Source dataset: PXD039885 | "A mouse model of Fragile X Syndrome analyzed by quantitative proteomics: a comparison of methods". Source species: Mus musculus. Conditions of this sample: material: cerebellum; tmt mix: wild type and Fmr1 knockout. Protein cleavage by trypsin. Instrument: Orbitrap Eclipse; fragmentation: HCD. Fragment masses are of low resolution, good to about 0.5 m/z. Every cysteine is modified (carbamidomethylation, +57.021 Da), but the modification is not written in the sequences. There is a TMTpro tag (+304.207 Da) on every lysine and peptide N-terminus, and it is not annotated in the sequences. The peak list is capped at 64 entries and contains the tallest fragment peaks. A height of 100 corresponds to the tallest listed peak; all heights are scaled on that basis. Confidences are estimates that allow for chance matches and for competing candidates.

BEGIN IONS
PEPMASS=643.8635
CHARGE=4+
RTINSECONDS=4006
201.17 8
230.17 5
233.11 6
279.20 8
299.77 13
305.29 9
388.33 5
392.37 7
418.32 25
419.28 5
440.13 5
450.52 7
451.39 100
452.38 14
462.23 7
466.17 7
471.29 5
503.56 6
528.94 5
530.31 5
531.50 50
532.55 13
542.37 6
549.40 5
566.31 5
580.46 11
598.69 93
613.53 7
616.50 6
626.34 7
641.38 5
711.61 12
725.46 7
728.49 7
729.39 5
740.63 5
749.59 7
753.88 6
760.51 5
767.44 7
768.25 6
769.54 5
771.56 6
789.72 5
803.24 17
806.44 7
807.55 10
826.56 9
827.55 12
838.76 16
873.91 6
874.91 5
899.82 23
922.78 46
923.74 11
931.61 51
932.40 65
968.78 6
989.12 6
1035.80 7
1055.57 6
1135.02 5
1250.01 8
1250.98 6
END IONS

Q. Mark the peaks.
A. y1 +K 451.39 | y2 +F 598.69 | y2^2 299.77 | y3 +I 711.61 | y4 +D 826.56 | y6 +AA 968.78 | y11^2 769.54 | b1 +L 418.32 | b2 +I 531.50 | b4 +IY 807.55 | b6 +DI 1035.80 | b8 +VD 1250.01 | b10^2 +M[+15.9949]H 767.44 | b11^2 +A 803.24 | b12^2 +A 838.76 | b14^2 +AD 931.61 | b4-H2O 789.72 | a2 503.56 | y2-H2O or y8-NH3^2 580.46 | b5 or b14-H2O^2 922.78 | b1 13C 419.28 | y1 13C 452.38 | b2 13C 532.55 | b8 13C 1250.98

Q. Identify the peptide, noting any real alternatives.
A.
1) LIIYDIVDM[+15.9949]HAAADIFK 99%

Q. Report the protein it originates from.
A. Cohesin subunit SA-1 (Stag1, Q9D3E6), residues 875 to 891.

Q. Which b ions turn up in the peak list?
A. b1, b2, b4, b6, b8, b10, b11, b12 and b14.